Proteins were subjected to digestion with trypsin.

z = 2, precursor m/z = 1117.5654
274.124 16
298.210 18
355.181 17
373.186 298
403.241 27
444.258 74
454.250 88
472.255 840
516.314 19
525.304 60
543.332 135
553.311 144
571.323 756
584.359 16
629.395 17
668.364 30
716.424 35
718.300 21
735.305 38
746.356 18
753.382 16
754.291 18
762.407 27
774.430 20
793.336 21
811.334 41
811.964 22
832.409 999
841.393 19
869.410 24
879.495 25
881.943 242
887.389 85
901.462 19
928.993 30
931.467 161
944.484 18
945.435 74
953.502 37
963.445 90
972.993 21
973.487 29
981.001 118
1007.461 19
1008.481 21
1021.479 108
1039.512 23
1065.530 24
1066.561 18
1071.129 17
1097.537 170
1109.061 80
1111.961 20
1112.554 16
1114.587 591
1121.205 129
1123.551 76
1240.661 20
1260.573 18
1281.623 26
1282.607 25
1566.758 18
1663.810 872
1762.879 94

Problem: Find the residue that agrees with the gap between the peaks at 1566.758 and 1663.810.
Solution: With a residue mass of 97.053, proline (P) matches the gap of 97.052.

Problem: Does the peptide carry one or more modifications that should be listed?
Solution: None.

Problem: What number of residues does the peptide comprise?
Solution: It has 20 residues.

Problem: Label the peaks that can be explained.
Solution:
internal-VVV	298.210
b3-H2O	355.181
b3	373.186
a4	444.258
b4-H2O	454.250
b4	472.255
y4	516.314
b5-H2O	553.311
b5	571.323
y5	629.395
b6	668.364
y6	716.424
y13-H2O++	746.356
y15++	832.409
y7	879.495
y16++	881.943
y17++	931.467
b9	953.502
y18++	981.001
y19-NH3++	1065.530
parent-NH3++	1109.061
y11	1281.623
y14	1566.758
y15	1663.810
y16	1762.879

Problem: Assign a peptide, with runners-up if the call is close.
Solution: SWVVVPGDLSEGEYSLLDLR - 0.99

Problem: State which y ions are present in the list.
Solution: y4, y5, y6, y7, y11, y14, y15, y16, y17 and y18.

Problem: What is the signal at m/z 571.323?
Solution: m/z 571.323 is labelled b5, which refers to the first 5 residues (SWVVV), charge 1+.